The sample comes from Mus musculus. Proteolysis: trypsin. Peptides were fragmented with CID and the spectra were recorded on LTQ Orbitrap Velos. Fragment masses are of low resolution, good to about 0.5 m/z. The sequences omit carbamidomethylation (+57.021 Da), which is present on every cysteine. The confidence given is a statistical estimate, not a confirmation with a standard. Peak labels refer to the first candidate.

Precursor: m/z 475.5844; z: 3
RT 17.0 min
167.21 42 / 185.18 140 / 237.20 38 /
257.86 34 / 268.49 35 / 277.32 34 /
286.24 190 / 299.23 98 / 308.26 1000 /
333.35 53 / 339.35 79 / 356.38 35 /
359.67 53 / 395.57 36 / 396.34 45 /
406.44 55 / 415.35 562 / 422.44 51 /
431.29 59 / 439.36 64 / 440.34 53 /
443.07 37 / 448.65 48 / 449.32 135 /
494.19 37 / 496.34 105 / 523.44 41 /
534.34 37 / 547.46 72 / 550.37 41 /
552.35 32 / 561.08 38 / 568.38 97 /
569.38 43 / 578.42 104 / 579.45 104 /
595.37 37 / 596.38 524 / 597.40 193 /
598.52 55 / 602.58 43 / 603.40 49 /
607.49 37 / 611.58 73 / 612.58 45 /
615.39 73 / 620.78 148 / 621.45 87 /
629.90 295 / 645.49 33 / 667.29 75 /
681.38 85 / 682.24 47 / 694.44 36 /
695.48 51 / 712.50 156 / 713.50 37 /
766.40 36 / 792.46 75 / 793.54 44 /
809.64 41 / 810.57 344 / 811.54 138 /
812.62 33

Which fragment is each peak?
185.18 = y1 +R[Label:13C(6)15N(4)] | 615.39 = y4 +TYR[Label:13C(6)15N(4)] | 308.26 = y4²⁺ | 415.35 = y6²⁺ +VD | 579.45 = y9²⁺ +AQE | 629.90 = y10²⁺ +T | 596.38 = b5 | 695.48 = b6 +V | 810.57 = b7 +D | 496.34 = y3-H2O | 449.32 = b4-H2O | 578.42 = b5-H2O | 792.46 = b7-H2O | 568.38 = a5 | 620.78 = b10²⁺ or y10-H2O²⁺ | 793.54 = b7-H2O M+1 | 811.54 = b7 M+1

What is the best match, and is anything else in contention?
R[Label:13C(6)15N(4)]TAQEVDTYR[Label:13C(6)15N(4)]R[Label:13C(6)15N(4)], 99%